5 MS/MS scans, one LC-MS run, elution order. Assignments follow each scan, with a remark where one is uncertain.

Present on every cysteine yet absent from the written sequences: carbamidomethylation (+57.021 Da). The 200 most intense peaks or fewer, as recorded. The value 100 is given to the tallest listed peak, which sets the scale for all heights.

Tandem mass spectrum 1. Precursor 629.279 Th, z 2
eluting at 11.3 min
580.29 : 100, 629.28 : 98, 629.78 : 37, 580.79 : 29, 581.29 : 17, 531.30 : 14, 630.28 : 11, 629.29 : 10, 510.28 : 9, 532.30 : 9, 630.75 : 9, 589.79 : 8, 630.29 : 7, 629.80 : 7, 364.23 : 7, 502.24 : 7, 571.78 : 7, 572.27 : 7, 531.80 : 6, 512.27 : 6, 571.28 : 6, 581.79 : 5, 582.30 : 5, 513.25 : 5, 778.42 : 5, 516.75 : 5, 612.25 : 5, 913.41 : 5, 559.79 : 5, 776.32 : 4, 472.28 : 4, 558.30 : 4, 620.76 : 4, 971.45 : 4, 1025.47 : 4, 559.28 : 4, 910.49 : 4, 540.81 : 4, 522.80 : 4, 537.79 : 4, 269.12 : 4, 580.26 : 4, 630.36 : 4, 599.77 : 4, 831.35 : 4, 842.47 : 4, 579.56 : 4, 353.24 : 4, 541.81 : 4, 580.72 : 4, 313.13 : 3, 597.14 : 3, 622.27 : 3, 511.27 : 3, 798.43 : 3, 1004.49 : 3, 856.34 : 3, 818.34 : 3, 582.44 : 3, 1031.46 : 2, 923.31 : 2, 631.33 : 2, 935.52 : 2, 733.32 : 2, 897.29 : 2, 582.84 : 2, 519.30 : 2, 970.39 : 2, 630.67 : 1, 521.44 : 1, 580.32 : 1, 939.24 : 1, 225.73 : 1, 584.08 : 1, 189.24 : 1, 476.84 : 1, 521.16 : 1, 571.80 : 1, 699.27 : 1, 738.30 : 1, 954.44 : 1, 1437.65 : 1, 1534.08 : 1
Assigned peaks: no assignments
Putative IDs: not identified

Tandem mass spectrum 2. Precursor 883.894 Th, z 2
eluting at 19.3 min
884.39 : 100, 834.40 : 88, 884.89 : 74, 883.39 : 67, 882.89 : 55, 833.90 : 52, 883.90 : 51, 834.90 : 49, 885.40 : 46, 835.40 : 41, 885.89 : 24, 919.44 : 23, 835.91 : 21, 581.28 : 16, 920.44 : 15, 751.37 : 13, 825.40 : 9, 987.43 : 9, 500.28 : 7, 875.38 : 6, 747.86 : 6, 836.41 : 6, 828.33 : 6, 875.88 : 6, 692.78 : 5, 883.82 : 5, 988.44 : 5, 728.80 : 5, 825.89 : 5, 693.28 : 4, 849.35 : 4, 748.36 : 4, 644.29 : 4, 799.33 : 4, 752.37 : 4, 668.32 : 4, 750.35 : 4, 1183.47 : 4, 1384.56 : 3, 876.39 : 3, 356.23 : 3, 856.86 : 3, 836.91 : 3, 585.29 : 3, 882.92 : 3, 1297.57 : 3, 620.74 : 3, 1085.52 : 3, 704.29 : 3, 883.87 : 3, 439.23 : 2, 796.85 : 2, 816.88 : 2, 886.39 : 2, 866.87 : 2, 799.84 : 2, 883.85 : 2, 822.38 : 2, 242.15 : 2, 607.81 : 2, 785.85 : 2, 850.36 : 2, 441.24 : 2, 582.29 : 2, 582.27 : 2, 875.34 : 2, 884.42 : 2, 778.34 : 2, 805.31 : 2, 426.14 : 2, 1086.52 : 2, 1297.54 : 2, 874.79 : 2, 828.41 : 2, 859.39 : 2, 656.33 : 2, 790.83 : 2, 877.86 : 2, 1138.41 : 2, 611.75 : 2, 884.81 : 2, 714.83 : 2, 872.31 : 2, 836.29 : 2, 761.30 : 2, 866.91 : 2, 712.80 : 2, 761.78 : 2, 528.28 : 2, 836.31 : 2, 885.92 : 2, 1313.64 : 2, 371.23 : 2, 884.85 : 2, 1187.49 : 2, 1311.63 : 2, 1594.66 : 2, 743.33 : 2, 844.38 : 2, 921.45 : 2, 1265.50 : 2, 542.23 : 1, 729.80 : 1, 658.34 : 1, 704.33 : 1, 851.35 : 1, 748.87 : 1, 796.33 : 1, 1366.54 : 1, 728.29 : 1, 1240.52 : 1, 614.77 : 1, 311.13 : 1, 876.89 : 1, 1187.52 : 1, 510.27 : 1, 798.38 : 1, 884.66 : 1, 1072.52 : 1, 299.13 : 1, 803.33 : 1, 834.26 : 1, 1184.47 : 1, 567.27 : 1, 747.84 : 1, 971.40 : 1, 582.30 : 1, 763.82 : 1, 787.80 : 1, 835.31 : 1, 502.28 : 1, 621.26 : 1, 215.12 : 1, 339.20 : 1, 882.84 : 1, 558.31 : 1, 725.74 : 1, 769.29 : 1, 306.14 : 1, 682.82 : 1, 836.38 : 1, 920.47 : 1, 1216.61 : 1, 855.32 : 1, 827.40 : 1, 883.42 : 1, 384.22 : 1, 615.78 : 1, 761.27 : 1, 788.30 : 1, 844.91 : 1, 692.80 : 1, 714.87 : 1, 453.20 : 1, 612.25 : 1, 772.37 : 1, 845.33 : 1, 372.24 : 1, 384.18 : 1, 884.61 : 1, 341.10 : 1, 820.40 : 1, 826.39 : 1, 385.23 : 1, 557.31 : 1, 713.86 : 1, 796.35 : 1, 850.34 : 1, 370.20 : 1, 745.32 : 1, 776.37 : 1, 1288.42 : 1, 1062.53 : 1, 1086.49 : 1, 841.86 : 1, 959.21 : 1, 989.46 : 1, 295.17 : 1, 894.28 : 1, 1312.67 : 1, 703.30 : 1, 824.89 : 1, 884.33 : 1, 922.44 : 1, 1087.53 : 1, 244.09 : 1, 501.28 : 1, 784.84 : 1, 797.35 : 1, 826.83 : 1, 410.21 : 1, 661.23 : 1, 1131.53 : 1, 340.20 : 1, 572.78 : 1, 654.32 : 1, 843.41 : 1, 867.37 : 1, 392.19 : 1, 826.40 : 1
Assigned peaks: no assignments
Putative IDs: unidentified

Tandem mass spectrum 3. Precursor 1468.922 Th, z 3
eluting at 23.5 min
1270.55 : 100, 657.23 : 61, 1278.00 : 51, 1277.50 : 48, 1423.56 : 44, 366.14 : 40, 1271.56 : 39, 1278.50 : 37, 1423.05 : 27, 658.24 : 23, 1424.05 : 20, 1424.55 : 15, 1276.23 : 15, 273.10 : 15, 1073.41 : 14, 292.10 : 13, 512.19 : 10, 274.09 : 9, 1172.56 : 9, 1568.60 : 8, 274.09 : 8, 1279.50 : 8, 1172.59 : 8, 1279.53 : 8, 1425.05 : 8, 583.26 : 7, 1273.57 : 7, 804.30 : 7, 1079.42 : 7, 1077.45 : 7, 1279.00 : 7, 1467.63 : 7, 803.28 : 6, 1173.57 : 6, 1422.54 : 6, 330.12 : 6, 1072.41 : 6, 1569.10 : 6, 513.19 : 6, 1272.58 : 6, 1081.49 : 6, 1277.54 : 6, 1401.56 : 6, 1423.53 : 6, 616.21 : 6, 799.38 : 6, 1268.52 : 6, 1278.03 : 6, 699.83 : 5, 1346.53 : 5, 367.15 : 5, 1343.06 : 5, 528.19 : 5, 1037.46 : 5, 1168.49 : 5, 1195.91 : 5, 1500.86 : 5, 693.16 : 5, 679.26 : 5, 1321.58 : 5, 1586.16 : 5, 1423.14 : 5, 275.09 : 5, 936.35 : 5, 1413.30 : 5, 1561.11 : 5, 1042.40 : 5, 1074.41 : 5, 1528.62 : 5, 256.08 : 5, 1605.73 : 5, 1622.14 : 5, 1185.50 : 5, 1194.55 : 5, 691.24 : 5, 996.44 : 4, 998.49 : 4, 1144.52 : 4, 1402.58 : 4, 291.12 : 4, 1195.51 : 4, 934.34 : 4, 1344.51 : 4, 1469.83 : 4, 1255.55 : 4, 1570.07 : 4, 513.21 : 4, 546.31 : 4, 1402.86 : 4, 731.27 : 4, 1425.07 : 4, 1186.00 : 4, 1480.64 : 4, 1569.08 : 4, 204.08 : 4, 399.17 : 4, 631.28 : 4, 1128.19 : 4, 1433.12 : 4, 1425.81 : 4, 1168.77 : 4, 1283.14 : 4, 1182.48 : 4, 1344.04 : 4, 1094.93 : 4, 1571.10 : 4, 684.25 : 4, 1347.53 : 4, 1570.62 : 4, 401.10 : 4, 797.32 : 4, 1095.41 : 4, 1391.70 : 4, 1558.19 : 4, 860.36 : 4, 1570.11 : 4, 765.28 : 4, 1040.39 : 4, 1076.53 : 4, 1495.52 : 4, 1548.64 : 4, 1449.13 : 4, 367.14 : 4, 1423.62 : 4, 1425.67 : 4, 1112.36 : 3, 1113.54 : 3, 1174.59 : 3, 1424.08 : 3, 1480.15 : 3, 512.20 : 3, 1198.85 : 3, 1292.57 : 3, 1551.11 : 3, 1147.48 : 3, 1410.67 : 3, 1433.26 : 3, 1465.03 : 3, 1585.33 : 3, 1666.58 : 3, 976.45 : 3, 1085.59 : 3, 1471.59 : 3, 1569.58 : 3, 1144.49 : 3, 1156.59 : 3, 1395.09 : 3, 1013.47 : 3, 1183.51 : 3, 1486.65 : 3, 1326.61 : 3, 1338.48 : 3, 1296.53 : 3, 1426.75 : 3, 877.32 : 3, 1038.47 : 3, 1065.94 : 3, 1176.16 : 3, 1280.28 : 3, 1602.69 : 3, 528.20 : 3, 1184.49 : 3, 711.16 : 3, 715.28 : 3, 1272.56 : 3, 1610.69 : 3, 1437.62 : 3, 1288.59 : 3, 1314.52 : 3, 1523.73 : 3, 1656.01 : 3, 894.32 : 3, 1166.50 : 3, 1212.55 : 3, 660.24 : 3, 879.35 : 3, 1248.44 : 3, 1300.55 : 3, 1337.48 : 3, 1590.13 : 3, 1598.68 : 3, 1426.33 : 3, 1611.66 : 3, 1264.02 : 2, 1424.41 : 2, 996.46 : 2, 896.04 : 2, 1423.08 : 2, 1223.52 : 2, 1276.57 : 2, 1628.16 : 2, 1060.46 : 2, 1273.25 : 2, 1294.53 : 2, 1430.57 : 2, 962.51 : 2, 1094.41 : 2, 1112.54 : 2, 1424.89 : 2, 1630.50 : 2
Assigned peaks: no assignments
Putative IDs: no reliable match

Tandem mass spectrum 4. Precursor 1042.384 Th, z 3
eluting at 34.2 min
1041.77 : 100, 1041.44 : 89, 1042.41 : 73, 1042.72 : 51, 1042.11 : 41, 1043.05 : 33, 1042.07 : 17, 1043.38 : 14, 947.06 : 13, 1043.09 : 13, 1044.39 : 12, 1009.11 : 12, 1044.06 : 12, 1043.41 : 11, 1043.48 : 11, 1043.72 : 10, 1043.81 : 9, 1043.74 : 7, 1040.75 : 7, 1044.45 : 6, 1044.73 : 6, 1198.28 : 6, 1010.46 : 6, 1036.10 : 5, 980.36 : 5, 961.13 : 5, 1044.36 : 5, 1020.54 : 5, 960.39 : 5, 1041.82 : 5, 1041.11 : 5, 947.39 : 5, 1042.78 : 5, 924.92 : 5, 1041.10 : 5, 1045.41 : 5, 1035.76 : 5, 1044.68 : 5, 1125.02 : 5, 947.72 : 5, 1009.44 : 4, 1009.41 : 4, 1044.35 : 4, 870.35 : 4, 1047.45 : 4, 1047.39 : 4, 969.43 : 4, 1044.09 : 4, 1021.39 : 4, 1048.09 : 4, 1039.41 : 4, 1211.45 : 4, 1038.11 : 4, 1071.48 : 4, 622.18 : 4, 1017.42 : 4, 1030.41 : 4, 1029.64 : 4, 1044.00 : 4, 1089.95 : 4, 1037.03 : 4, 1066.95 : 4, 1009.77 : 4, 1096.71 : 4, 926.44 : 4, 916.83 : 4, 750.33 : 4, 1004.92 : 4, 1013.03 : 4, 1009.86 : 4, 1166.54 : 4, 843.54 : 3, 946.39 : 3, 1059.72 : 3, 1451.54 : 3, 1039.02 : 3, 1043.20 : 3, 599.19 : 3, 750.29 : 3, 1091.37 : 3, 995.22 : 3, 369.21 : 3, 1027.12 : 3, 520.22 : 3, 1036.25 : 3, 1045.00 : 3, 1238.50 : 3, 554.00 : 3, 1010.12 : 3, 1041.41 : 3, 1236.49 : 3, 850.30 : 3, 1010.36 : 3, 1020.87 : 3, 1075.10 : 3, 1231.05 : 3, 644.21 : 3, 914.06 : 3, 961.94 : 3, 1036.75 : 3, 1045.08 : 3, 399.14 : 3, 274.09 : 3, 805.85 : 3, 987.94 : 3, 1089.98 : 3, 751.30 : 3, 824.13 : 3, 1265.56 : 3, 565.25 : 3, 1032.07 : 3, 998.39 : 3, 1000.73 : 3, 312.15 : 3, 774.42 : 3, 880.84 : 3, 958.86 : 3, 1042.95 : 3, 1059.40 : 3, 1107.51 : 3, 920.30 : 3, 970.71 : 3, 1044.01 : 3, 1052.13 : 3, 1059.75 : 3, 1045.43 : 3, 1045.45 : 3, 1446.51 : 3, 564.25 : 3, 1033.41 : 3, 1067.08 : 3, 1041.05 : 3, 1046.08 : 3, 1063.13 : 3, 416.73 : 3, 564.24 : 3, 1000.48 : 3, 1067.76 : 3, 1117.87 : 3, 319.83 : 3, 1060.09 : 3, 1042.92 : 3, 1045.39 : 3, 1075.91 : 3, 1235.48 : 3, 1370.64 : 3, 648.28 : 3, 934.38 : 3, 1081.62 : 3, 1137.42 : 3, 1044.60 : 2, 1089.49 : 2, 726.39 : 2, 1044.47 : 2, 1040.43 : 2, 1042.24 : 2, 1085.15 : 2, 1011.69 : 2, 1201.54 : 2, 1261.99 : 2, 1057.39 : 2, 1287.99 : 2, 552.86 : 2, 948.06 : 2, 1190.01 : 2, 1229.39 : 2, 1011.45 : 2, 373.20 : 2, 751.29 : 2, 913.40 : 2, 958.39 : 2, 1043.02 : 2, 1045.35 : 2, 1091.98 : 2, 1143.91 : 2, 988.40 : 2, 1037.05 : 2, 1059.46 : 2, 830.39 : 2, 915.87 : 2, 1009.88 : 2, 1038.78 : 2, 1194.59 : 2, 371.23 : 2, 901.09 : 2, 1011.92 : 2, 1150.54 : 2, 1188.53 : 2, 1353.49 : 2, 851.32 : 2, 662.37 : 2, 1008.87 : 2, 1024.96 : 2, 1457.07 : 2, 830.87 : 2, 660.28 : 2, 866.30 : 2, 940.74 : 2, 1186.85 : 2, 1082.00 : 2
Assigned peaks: no assignments
Putative IDs: unknown

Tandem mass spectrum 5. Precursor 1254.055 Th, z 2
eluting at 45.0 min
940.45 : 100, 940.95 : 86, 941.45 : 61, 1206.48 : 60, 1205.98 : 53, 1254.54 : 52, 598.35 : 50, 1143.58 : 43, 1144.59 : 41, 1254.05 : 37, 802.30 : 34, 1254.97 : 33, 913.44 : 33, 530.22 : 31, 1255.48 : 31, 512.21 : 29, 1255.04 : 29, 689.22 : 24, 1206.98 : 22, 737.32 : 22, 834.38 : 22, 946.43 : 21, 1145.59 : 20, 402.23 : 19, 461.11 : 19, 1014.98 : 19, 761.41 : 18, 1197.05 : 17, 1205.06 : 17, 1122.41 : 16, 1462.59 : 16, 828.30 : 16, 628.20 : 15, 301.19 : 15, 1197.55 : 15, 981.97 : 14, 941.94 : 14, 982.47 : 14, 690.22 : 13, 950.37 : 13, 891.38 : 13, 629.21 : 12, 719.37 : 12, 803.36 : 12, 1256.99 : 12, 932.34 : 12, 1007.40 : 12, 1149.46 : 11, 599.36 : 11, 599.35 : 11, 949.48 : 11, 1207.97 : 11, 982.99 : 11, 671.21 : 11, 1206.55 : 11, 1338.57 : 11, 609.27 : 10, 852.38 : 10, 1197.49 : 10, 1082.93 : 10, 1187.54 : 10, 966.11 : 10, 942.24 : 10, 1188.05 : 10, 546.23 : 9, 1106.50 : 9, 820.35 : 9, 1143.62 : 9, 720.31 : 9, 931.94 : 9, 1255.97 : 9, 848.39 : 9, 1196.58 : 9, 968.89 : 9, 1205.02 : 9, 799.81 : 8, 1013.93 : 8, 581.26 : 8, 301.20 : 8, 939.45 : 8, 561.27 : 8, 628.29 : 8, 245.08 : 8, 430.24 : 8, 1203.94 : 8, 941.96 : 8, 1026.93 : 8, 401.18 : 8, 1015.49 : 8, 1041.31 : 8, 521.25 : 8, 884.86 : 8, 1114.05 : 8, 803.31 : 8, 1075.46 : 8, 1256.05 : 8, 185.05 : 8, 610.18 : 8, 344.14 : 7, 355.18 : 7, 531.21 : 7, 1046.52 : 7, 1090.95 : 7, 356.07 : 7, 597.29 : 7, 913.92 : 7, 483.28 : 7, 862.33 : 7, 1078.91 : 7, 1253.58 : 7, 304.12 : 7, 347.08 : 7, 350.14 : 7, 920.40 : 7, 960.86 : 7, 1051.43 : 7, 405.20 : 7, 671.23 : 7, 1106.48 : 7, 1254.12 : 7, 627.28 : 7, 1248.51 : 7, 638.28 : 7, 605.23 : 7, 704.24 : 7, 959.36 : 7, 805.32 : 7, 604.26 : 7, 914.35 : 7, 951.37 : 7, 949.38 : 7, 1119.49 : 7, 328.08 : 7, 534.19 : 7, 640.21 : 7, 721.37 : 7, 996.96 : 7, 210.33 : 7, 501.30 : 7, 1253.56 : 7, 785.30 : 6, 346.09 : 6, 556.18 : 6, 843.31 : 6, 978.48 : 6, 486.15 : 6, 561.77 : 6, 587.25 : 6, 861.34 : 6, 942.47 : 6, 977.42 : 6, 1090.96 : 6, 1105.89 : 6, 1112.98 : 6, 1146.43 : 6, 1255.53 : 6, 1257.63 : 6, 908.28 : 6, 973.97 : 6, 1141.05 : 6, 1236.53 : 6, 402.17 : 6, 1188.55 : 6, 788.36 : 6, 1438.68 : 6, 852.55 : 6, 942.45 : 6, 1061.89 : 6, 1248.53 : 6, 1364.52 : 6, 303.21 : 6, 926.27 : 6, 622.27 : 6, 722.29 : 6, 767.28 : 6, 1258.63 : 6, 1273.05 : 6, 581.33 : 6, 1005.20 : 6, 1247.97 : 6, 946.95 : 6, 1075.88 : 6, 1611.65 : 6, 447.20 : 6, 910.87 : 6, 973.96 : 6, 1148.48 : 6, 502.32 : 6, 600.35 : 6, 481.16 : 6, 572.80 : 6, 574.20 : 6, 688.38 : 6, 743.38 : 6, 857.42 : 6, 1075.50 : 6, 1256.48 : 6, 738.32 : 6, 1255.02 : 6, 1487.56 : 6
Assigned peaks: no assignments
Putative IDs: no reliable match

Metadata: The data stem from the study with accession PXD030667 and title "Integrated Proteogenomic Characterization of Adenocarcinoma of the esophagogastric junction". Taxon: Homo sapiens. Proteogenomic study of adenocarcinoma of the esophagogastric junction (AEG), profiling the proteome and phosphoproteome of tumor tissues and paired normal adjacent tissues from 103 untreated patients. Tumor versus normal differences and proteomic subtypes of tumors were examined. The protease here was trypsin. Spectra were acquired on autoflex.